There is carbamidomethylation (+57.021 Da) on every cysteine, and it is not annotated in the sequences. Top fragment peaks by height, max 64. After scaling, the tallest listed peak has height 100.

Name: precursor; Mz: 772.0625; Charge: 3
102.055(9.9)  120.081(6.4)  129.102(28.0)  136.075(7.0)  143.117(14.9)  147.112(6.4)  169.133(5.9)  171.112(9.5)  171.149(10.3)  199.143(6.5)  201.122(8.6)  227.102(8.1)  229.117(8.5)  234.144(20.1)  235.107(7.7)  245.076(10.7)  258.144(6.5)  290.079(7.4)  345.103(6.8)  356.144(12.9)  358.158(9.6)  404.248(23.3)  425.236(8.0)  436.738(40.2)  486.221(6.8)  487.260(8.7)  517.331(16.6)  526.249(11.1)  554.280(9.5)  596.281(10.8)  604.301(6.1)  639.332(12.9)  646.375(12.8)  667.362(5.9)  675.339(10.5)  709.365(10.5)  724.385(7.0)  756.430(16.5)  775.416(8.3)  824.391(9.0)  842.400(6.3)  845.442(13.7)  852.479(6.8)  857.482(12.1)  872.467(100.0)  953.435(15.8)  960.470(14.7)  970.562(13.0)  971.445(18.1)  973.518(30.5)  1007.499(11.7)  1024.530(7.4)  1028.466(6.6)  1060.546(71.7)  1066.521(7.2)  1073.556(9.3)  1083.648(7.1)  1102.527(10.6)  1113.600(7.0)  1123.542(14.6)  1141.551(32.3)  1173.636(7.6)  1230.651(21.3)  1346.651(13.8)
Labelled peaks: y1+ +K = 147.11, y2+ +S = 234.14, y4+ +GI = 404.25, y5+ +L = 517.33, y6+ +E = 646.38, y7+ +E = 775.42, y8+ +P = 872.47, y8++ = 436.74, y9+ +T = 973.52, y9++ = 487.26, y10+ +S = 1060.55, y11+ +I = 1173.64, y12+ +G = 1230.65, b2+ +EC = 290.08, b7+ = 842.40, b8+ +E = 971.45, b8++ = 486.22, b10+ +LG = 1141.55, y1-H2O+ = 129.10, b5-H2O+ = 596.28, b6-H2O+ = 709.37, b7-H2O+ = 824.39, b8-H2O+ = 953.44, b9-H2O+ = 1066.52, b10-H2O+ = 1123.54, a1+ = 102.06, internal LG-CO = 143.12, internal LG = 171.11, internal IS = 201.12, internal PE = 227.10, internal ID = 229.12, internal DE = 245.08, internal GIS = 258.14, internal PEE = 356.14, internal IDE = 358.16, internal PVID = 425.24, internal PEELG = 526.25, internal PVIDE = 554.28, internal PEELGI = 639.33, internal PVIDEL = 667.36
Best candidate: ECKPVIDELGISTPEELGISK
Estimated confidence: 99%
Modifications: only the fixed ones
Precursor mass error: -5.1 ppm
From protein: Cytochrome c oxidase subunit 5A, mitochondrial (LOC116286447, A0A6P8GZ86)
Observed mass: 2313.166 Da
Residues the ladder does not order: E1-C2, K3-D7, G18-I19

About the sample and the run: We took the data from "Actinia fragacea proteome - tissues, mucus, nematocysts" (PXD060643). Source species: Actinia fragacea. The sample: extract: SDT buffer protein extract, trypsin digest. For digestion, trypsin was used. Fragment spectra were generated by HCD and measured on Q Exactive HF.